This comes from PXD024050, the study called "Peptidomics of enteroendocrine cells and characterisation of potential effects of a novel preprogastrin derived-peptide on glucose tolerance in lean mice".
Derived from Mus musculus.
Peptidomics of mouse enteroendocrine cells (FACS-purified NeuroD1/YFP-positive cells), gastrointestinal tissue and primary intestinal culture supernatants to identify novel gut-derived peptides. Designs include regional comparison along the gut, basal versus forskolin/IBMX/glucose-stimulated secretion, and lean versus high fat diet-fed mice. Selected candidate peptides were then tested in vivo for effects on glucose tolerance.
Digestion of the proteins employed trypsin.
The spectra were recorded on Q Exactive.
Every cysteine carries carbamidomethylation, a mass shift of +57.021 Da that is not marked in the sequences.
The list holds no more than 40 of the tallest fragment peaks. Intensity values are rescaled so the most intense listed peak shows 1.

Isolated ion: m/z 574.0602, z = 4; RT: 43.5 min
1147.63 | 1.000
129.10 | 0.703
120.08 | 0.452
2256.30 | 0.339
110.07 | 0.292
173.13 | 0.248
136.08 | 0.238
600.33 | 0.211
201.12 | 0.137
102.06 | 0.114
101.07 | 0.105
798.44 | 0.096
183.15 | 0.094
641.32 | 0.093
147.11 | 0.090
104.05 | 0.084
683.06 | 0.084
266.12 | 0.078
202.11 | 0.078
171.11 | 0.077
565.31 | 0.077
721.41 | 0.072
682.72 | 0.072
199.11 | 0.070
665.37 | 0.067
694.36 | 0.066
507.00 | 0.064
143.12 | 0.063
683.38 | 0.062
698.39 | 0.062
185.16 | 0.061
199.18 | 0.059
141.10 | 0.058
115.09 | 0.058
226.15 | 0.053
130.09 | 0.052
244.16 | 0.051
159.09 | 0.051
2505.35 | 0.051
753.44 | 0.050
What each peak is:
129.10 → y1-H2O+
110.07 → imm. H
136.08 → imm. Y
600.33 → y6+
102.06 → imm. E
101.07 → imm. Q
798.44 → y8+
641.32 → b12++
147.11 → y1+
266.12 → b2+
565.31 → b16+++
683.38 → y7-H2O+
130.09 → y1-NH3+
Proposed peptide: HQPDGKYVVVTGITPTPLGEGK
ID confidence: uncertain
Measured neutral mass: 2292.212 Da